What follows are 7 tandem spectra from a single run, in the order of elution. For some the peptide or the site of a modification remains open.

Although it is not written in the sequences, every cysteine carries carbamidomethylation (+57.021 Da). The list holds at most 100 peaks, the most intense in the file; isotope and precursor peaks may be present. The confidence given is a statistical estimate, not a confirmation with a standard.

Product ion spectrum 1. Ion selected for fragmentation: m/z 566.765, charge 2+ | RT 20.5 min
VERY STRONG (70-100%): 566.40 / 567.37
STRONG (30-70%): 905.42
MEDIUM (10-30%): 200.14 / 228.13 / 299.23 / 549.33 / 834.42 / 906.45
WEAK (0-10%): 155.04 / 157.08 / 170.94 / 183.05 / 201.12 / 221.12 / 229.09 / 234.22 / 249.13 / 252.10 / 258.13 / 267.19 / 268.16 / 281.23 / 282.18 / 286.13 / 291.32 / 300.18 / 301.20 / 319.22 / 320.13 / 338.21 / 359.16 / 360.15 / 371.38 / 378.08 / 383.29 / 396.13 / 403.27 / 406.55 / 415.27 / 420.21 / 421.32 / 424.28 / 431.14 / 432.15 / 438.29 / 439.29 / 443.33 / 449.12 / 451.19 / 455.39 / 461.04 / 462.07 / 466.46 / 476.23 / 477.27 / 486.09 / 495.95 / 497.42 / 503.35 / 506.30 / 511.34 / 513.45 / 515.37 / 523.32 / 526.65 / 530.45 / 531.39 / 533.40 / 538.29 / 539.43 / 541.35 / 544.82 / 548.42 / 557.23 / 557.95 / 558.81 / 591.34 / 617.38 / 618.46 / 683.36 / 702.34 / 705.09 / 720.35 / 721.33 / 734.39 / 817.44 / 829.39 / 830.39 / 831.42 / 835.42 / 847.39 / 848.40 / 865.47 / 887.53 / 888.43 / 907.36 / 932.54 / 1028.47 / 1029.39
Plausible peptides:
1. NLANEDNQSK (prob. 95%)
Modified residues: none; Elemental formula: C44H73N15O20; Intensity explained: 31%; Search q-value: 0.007
What each peak is: 200.14 a2 | 228.13 b2 | 234.22 y2 | 281.23 b3-H2O | 282.18 b3-NH3 | 299.23 b3 | 396.13 b4-NH3 | 476.23 y4 | 557.95 parent-H2O^2 | 591.34 y5 | 702.34 y6-H2O | 720.35 y6 | 721.33 y6 13C | 834.42 y7 | 835.42 y7 13C | 888.43 y8-NH3 | 905.42 y8 | 906.45 y8 13C

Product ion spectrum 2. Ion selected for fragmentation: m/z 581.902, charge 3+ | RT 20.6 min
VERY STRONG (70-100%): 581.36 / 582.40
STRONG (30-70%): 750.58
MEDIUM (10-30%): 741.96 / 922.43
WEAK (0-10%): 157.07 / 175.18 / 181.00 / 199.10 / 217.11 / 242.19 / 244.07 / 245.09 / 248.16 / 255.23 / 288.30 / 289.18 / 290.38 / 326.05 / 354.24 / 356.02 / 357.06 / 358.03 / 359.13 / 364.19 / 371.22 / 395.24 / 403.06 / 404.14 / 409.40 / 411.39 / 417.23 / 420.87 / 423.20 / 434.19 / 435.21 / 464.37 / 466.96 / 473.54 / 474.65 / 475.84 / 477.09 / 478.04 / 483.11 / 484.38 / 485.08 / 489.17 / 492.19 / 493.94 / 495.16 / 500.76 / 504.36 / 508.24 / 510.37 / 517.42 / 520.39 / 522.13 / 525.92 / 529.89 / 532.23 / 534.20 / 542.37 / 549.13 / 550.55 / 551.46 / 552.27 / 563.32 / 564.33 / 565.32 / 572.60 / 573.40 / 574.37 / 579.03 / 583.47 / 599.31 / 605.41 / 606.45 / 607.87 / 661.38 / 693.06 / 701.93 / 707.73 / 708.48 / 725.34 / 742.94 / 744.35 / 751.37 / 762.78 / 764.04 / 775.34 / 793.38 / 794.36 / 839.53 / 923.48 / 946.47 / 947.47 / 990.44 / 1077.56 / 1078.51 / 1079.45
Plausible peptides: no peptide assigned

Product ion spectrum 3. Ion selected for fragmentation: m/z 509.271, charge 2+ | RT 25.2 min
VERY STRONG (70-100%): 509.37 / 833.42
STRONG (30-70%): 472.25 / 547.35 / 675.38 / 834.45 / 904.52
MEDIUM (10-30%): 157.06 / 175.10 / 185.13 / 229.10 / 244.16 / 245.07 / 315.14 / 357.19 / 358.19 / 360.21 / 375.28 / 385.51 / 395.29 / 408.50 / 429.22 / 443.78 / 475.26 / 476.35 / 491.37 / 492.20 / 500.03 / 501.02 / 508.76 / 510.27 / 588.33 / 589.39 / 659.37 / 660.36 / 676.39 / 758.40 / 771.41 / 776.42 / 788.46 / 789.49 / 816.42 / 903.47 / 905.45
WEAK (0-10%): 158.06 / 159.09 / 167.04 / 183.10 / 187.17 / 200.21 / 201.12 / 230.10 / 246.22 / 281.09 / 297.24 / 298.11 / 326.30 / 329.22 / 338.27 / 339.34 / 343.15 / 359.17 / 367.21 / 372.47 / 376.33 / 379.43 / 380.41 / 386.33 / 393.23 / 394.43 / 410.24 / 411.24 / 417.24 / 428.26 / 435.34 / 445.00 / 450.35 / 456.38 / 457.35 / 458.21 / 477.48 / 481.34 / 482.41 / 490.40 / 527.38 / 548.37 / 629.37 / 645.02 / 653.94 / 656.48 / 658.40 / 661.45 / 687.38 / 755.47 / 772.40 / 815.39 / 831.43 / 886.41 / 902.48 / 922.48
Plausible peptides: unassigned

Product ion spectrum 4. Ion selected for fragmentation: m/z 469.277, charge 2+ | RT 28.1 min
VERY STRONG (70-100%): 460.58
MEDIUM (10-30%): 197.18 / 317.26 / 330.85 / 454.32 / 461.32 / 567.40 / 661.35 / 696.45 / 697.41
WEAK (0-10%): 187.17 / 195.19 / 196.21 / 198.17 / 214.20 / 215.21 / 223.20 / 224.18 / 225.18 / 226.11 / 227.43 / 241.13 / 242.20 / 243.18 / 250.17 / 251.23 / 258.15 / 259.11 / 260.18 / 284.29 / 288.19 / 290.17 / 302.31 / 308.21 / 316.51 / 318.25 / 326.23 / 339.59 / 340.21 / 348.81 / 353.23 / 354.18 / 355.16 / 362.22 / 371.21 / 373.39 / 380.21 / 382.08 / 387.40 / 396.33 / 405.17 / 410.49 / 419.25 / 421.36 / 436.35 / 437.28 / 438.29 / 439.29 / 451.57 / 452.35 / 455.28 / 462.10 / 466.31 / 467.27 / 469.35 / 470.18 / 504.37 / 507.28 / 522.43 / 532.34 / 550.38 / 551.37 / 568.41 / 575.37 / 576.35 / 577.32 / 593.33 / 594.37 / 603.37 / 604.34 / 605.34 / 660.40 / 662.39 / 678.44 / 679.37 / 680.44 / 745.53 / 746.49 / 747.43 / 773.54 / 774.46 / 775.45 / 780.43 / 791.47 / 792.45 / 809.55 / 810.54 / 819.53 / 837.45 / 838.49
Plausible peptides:
1. QLEIHGLK (prob. 95%)
Modified residues: none; Elemental formula: C42H72N12O12; Intensity explained: 62%; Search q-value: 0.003
What each peak is: 214.20 a2 | 224.18 b2-H2O | 225.18 b2-NH3 | 260.18 y2 | 317.26 y3 | 330.85 b6-H2O^2 | 353.23 b3-H2O | 354.18 b3-NH3 | 355.16 b3-NH3 13C | 437.28 y4-NH3 | 454.32 y4 | 455.28 y4 13C | 460.58 parent-H2O^2 | 466.31 b4-H2O | 550.38 y5-NH3 | 551.37 y5-NH3 13C | 567.40 y5 | 568.41 y5 13C | 603.37 b5-H2O | 604.34 b5-NH3 | 605.34 b5-NH3 13C | 660.40 b6-H2O | 661.35 b6-NH3 | 662.39 b6-NH3 13C | 696.45 y6 | 697.41 y6 13C | 773.54 b7-H2O | 774.46 b7-NH3 | 775.45 b7-NH3 13C | 809.55 y7 | 810.54 y7 13C

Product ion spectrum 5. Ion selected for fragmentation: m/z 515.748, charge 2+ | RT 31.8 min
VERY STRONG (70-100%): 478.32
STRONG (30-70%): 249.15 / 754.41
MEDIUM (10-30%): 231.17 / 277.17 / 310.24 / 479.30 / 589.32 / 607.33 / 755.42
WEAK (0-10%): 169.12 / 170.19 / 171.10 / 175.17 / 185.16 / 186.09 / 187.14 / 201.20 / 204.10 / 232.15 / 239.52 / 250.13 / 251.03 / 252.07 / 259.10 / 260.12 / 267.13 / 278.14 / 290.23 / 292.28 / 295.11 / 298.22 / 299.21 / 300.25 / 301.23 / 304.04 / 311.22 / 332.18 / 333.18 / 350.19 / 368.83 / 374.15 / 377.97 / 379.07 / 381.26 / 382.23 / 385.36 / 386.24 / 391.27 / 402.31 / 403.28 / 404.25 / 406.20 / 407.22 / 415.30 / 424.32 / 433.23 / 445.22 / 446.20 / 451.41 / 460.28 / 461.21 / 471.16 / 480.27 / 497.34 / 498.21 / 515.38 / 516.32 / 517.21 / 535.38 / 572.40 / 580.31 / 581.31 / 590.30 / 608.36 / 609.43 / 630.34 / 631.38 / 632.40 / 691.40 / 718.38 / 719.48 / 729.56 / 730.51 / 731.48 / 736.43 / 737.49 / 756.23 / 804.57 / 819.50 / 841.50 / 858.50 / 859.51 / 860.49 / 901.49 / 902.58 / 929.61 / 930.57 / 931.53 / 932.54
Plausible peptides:
1. EFFEPAYK (prob. 95%)
Modified residues: none; Elemental formula: C51H67N9O14; Intensity explained: 65%; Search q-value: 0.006
What each peak is: 249.15 a2 | 259.10 b2-H2O | 277.17 b2 | 292.28 y2-H2O | 310.24 y2 | 377.97 y6^2 | 381.26 y3 | 382.23 y3 13C | 406.20 b3-H2O | 407.22 b3-H2O 13C | 460.28 y4-H2O | 478.32 y4 | 479.30 y4 13C | 589.32 y5-H2O | 607.33 y5 | 754.41 y6 | 755.42 y6 13C

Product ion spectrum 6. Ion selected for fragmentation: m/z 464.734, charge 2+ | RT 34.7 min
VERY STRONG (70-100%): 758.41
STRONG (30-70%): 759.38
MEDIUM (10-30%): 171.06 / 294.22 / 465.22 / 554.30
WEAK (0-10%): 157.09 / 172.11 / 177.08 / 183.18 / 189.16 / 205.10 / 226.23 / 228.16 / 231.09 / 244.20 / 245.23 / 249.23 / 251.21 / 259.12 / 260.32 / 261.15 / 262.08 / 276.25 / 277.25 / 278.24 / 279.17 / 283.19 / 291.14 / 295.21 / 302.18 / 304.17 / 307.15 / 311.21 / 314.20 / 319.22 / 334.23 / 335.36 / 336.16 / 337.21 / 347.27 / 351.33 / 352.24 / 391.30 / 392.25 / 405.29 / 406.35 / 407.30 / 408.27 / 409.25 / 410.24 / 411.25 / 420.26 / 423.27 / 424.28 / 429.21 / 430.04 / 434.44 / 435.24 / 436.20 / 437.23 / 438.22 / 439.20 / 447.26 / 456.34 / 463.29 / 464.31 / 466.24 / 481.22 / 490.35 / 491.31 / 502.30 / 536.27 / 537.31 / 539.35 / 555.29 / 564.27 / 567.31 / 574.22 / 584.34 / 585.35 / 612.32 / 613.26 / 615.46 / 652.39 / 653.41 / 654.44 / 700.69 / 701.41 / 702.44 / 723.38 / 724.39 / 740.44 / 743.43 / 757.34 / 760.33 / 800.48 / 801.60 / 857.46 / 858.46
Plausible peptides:
1. AVGFMEFK (prob. 95%)
Modified residues: none; Elemental formula: C44H65N9O11S; Intensity explained: 62%; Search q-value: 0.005
What each peak is: 171.06 b2 | 228.16 b3 | 276.25 y2-H2O | 294.22 y2 | 405.29 y3-H2O | 406.35 y3-H2O 13C | 423.27 y3 | 424.28 y3 13C | 554.30 y4 | 555.29 y4 13C | 701.41 y5 | 702.44 y5 13C | 758.41 y6 | 759.38 y6 13C | 857.46 y7 | 858.46 y7 13C

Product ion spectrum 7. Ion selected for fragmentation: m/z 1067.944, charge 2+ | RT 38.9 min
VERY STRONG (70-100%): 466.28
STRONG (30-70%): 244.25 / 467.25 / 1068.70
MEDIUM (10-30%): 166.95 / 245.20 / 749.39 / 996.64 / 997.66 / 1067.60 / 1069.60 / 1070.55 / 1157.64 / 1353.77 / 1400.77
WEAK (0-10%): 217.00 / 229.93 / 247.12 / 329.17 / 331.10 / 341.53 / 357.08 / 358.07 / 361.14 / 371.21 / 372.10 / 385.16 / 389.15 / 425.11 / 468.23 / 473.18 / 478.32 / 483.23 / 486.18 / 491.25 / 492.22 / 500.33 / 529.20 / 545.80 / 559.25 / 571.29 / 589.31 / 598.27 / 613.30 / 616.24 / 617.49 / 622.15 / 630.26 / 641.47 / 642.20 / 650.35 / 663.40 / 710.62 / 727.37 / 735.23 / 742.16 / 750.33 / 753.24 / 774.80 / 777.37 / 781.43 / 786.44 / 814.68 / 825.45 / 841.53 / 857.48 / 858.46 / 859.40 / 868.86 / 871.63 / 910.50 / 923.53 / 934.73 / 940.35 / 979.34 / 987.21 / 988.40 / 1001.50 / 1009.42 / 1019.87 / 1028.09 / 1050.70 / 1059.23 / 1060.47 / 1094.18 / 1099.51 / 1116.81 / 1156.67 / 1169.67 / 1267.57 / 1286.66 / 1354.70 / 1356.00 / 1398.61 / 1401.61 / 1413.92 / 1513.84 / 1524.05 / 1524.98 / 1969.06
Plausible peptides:
1. DEMDMLDESPDSEYFALK (prob. 90%)
Modified residues: none; Elemental formula: C91H135N19O36S2; Intensity explained: 14%; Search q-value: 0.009
What each peak is: 245.20 b2 | 473.18 b4-H2O | 478.32 y4 | 491.25 b4 | 622.15 b5 | 641.47 y5 | 735.23 b6 | 857.48 y7 | 979.34 b8 | 1059.23 parent-H2O^2 | 1156.67 y10 | 1400.77 y12 | 1401.61 y12 13C | 1513.84 y13

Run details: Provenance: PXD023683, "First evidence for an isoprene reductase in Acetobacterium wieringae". Experimental condition: organism: enrichment culture (Acetobacterium wieringae and Comamonas sp.); material: cells; medium: H2/bicarbonate minimal medium; treatment: isoprene; time: 10 days. Proteins were proteolysed with trypsin. Acquisition details: instrument Orbitrap Fusion Lumos, fragmentation HCD. MS2 resolution: low (0.5 m/z tolerance).